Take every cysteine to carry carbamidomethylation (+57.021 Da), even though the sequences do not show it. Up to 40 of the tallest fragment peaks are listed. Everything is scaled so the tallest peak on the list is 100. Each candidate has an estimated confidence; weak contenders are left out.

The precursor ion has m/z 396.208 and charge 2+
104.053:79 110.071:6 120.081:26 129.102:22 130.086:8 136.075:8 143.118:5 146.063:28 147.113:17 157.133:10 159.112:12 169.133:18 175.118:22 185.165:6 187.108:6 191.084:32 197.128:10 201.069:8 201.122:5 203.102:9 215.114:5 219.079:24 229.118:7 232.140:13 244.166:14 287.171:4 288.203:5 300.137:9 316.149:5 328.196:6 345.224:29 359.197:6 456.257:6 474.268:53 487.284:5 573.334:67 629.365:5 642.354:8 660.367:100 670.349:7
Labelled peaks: 175.118 = y1 +R, 232.140 = y2 +G, 345.224 = y3 +I, 474.268 = y4 +E, 573.334 = y5 +V, 287.171 = y5++, 660.367 = y6 +S, 219.079 = b2 +MS, 215.114 = y2-NH3, 328.196 = y3-NH3, 456.257 = y4-H2O, 642.354 = y6-H2O, 201.069 = b2-H2O, 300.137 = b3-H2O, 191.084 = a2, 159.112 = int SV-CO, 187.108 = int SV, 201.122 = int VE-CO, 229.118 = int VE, 316.149 = int SVE, 104.053 = immonium M
Proposed peptides:
1. MSVEIGR, probability 99%
Calculated monoisotopic mass: 790.4007 Da
Backbone bonds with an ion: 6 of 6

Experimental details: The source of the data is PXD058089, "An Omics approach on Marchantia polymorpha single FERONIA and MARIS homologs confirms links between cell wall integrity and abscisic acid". The biological source of the sample is Marchantia polymorpha. Experimental condition: run type: fraction series; material: thallus with rhizoids; pooled conditions: Tak-1, Tak-2, Mpfer-1, Mpmri-1; extract: strong cation exchange fractionation; fraction: SCX fraction 7. The digesting enzyme was trypsin. The peptide ions were fragmented by HCD; the mass spectrometer was Q Exactive Plus.